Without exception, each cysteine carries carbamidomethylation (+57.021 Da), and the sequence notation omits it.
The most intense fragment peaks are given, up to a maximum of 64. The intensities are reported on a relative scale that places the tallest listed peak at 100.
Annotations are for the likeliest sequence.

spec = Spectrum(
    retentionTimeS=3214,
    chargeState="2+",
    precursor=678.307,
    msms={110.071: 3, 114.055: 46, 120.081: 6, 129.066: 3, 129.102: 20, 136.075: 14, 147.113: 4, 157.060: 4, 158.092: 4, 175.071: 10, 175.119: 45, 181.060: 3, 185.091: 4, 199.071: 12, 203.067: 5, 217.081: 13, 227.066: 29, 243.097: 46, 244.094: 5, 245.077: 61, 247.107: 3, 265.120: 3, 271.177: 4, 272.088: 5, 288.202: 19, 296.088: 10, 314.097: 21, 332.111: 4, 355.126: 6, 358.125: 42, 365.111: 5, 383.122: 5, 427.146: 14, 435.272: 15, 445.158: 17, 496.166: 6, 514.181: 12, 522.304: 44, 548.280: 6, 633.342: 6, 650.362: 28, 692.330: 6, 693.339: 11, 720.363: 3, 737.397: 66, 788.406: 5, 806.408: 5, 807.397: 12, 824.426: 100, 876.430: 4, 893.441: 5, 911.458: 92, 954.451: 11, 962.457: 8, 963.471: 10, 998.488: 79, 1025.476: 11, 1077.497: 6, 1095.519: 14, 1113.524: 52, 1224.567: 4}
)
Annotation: y1 175.119; y2 288.202; y3 435.272; y4 522.304; y5 650.362; y6 737.397; y7 824.426; y8 911.458; y9 998.488; y10 1113.524; b1 114.055; b2 243.097; b3 358.125; b4 445.158; y1-17 158.092; y2-17 271.177; y5-17 633.342; y6-17 720.363; y7-17 807.397; y8-18 893.441; b4-18 427.146; b5-18 514.181; int. SS-18 157.060; int. SS 175.071; int. DS 203.067; int. ED-28 217.081; int. ED-18 227.066; int. ED 245.077; int. EDS-18 314.097; int. EDS 332.111; imm. F 120.081
Peptide: (ac)-AEDSSSSQSFLR, 99%
Mods: acetylation on the N-terminus
Calculated mass: 1354.6001 Da
Bonds covered: 11 of 11
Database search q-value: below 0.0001
Taxon: Solanum lycopersicum
Order taken from the database: none

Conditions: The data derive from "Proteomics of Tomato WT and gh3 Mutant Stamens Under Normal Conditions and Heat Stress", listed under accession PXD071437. The sample is from Solanum lycopersicum. Experimental condition: strain: Micro-Tom; material: stamens from 10 mm floral buds. Digestion was done with trypsin. Measured on Q Exactive.